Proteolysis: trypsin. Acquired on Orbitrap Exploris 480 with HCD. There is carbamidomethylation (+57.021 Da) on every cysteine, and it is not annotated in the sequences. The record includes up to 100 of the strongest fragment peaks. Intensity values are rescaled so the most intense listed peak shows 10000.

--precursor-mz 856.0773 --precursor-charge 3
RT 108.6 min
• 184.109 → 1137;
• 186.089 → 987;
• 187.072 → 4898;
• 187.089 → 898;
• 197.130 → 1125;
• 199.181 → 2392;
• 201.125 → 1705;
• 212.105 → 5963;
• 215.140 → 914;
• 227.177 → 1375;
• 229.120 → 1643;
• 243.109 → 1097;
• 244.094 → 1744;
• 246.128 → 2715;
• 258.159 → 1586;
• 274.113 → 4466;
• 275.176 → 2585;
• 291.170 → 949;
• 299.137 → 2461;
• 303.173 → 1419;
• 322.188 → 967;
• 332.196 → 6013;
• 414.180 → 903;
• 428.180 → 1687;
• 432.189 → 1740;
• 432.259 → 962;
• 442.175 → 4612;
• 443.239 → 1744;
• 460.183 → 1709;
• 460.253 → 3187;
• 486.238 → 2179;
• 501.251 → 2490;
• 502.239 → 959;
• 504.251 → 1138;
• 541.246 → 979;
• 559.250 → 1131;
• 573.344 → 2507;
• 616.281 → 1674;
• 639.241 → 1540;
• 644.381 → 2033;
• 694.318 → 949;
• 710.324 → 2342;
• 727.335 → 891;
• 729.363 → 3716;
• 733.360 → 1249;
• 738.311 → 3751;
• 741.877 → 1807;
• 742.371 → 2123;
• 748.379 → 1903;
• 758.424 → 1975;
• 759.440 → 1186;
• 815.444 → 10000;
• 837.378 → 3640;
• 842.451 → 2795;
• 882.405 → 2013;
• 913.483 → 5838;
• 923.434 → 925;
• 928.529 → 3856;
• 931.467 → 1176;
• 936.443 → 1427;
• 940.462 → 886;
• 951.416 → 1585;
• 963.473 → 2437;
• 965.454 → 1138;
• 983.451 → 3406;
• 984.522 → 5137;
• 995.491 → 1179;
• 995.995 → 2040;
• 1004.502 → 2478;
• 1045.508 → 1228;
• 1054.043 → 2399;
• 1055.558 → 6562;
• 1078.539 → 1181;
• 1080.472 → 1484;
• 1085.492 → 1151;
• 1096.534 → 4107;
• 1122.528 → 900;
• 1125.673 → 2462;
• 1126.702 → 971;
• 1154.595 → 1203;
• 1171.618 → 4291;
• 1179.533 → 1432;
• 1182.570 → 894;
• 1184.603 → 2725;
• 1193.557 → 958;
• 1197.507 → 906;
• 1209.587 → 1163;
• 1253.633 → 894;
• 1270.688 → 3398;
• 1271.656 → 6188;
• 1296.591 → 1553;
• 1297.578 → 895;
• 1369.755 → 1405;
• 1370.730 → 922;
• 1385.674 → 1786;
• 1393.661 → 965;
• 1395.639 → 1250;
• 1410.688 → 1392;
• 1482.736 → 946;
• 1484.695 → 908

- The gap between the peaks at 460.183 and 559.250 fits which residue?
  Observed 99.067, residue mass 99.068, matched to valine (V).

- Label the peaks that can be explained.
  [(275.176, "y2"), (332.196, "y3"), (460.253, "y4"), (573.344, "y5"), (644.381, "y6"), (758.424, "y7"), (815.444, "y8"), (928.529, "y9"), (1171.618, "y11"), (1270.688, "y12"), (1369.755, "y13"), (1004.502, "y18++"), (1054.043, "y19++"), (187.072, "b2"), (460.183, "b4"), (559.250, "b5"), (1197.507, "b10"), (1395.639, "b12"), (1154.595, "y11-NH3"), (931.467, "y17-NH3++"), (995.491, "y18-H2O++"), (995.995, "y18-NH3++"), (1045.508, "y19-NH3++"), (442.175, "b4-H2O"), (541.246, "b5-H2O"), (432.189, "a4"), (243.109, "GNA internal")]

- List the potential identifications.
  #1 DASWVEQEDHVVNELGNALQGQK: 90%

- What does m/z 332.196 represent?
  Ion y3 is the peak at m/z 332.196: the last 3 residues (GQK), charge 1+.

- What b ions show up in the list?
  b2, b4, b5, b10 and b12.